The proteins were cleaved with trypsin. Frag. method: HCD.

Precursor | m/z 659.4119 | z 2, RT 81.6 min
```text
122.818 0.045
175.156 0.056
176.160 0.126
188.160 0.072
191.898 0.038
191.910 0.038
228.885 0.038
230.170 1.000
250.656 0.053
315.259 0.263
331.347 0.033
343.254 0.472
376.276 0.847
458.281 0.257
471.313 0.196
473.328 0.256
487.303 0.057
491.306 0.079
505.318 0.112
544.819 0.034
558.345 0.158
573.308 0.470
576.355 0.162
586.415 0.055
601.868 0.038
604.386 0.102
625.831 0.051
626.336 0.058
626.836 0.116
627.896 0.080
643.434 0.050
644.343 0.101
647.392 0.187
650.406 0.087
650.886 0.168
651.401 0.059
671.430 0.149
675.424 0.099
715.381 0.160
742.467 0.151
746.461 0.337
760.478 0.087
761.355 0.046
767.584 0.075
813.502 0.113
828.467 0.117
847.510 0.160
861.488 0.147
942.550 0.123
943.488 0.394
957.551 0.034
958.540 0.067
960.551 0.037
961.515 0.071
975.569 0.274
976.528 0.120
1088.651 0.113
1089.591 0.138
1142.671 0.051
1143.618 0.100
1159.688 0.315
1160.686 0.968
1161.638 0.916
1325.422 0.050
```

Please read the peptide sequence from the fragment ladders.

A neutral mass of 1316.809 Da follows from the precursor at m/z 659.4119 with charge 2+.

The y series goes from the C-terminus, and its starting value is water plus a proton (19.018):
y1 376.276: +357.258 = K(+229.16)
y2 505.318: +129.042 = E
y3 576.355: +71.037 = A
y4 647.392: +71.037 = A
y5 760.478: +113.086 = L/I
y6 847.510: +87.032 = S
y7 975.569: +128.059 = Q
Subtracting the last y ion from MH+: 342.25 = L/I with the terminal +229.16

b series (read from the N-terminus; start 1.007, a proton):
b1 343.254: +342.247 = L/I with the terminal +229.16
b2 471.313: +128.059 = Q
b3 558.345: +87.032 = S
b4 671.430: +113.085 = L/I
b5 742.467: +71.037 = A
b6 813.502: +71.035 = A
b7 942.550: +129.048 = E
Between the last b ion and the whole peptide (MH+ - H2O): 357.26 = K(+229.16)

The matched peptide reads [TMT6plex]-IQSLAAEK[TMT6plex] and has a calculated mass of 1316.807 Da. The masses do not tell L from I, so that choice is not read from the ladders.

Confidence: 99%
Peak labels: 230.170 whole tag; 315.259 a1; 343.254 b1; 376.276 y1; 471.313 b2; 487.303 y2-H2O; 505.318 y2; 558.345 b3; 576.355 y3; 643.434 a4; 647.392 y4; 650.406 parent-H2O^2+; 671.430 b4; 742.467 b5; 760.478 y5; 813.502 b6; 847.510 y6; 942.550 b7; 957.551 y7-H2O; 958.540 y7-NH3; 975.569 y7
Another precursor seems to contribute: [TMT6plex]-LDDAAIDK[TMT6plex], charge 2, m/z 659.89; its peaks: 458.281 b2; 491.306 y2; 573.308 b3; 604.386 y3; 644.343 b4; 675.424 y4; 715.381 b5; 746.461 y5; 828.467 b6; 861.488 y6; 943.488 b7